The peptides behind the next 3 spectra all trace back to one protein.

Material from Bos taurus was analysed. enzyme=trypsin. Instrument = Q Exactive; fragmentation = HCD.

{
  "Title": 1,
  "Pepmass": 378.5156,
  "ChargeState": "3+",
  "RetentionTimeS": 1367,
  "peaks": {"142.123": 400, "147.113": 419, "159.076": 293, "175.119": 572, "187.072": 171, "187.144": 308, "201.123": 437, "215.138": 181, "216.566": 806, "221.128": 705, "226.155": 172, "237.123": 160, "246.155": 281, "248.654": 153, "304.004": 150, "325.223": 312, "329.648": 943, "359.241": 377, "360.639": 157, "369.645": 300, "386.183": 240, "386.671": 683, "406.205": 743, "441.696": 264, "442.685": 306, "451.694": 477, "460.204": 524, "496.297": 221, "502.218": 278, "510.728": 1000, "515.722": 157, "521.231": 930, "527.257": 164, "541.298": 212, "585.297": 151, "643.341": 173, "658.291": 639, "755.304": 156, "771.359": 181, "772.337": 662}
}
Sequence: LTFNHDGSSR, almost certain
Annotation: [(510.728, "y9 2+"), (329.648, "y6 2+"), (521.231, "y5"), (406.205, "y4"), (386.671, "y7 2+"), (772.337, "y7"), (658.291, "y6"), (175.119, "y1"), (460.204, "y8 2+"), (451.694, "y8-NH3 2+"), (187.144, "a2"), (502.218, "y9-NH3 2+"), (215.138, "b2"), (755.304, "y7-NH3")]

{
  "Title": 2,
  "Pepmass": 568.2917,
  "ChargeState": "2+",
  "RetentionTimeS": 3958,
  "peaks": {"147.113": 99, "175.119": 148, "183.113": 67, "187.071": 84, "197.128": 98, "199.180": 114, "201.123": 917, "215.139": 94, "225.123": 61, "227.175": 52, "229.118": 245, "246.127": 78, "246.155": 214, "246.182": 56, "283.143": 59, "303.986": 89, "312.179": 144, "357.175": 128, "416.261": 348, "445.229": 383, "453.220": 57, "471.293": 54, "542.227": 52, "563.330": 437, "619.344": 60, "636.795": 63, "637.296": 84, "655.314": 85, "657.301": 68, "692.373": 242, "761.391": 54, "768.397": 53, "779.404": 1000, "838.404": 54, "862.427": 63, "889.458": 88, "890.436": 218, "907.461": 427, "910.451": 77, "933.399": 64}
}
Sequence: DLQSEFGIAR, almost certain
Annotation: [(779.404, "y7"), (201.123, "a2"), (563.330, "y5"), (907.461, "y8"), (445.229, "y8-H2O 2+"), (416.261, "y4"), (229.118, "b2"), (692.373, "y6"), (246.155, "y2"), (175.119, "y1"), (357.175, "b3"), (889.458, "y8-H2O"), (761.391, "y7-H2O")]

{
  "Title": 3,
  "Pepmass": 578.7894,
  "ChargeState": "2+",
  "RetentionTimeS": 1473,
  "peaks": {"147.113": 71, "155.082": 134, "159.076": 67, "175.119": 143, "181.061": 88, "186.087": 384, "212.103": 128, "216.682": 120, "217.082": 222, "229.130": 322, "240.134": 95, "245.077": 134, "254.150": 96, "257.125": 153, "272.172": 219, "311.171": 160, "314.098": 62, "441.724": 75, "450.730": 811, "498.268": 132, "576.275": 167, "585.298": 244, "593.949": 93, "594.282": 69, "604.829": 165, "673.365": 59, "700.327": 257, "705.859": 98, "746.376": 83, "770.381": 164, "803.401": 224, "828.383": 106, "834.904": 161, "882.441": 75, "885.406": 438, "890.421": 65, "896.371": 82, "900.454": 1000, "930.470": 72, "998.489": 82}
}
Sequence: GAGAPGGLGTQDR, almost certain
Annotation: [(900.454, "y9"), (450.730, "y9 2+"), (186.087, "b3"), (229.130, "a4"), (803.401, "y8"), (576.275, "y5"), (257.125, "b4"), (175.119, "y1"), (155.082, "int PG"), (212.103, "int PGG"), (746.376, "y7"), (441.724, "y9-H2O 2+"), (882.441, "y9-H2O"), (159.076, "int GT")]

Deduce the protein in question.
Tankyrase 1 binding protein 1 (TNKS1BP1, A0A3Q1N4H7).